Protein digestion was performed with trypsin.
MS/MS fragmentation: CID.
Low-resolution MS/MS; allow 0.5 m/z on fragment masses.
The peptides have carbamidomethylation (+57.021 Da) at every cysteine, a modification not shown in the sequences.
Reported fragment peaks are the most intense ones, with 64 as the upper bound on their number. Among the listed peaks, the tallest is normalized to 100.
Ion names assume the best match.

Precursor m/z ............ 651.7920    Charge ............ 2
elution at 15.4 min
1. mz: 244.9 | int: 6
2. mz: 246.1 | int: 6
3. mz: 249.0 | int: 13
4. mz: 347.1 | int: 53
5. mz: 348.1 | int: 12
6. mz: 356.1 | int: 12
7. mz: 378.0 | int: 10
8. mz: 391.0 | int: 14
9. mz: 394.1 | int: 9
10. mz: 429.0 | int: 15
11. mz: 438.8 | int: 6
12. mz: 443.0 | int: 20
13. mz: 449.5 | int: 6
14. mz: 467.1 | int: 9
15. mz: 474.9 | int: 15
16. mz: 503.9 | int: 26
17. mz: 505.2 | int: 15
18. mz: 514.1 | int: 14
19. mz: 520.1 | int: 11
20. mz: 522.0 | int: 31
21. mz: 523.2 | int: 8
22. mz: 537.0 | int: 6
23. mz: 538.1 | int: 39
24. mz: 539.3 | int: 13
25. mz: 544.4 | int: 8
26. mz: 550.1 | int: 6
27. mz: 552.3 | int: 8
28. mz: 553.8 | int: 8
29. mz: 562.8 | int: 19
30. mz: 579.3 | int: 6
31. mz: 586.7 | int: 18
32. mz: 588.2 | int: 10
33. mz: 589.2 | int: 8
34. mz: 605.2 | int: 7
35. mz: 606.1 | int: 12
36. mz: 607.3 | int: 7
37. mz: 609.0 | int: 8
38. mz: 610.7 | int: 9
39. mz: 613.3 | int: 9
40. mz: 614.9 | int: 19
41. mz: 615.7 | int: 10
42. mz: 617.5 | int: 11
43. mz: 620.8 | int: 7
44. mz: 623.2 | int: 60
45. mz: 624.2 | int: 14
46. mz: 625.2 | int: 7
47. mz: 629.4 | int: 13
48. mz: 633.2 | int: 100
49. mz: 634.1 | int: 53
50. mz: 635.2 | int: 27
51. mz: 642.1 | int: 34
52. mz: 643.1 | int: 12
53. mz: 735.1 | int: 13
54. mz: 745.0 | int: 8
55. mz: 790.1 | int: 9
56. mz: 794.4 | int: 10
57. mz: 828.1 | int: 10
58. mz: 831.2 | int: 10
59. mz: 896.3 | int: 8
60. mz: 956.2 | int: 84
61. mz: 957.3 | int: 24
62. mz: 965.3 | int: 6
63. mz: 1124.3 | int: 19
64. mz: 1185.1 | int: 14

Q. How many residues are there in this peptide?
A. 13 amino acid residues.

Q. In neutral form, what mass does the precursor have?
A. The expression (m/z − 1.00728) × 2 evaluates to 1301.569 Da.

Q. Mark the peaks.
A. 347.1 [y3], 443.0 [b5], 474.9 [y4], 514.1 [b6], 562.8 [b12²⁺], 623.2 [y12²⁺], 642.1 [b7], 643.1 [b7 13C], 828.1 [b9], 956.2 [b10], 957.3 [b10 13C], 1124.3 [b12]

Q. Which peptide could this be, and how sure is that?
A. GGQEAAKGEQPAC (prob. 0.98)

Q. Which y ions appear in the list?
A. y3, y4 and y12.

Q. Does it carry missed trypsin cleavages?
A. 1, after K7.

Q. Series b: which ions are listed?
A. b5, b6, b7, b9, b10 and b12.

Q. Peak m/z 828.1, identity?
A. m/z 828.1 corresponds to b9, i.e. the first 9 residues (GGQEAAKGE), charge 1+.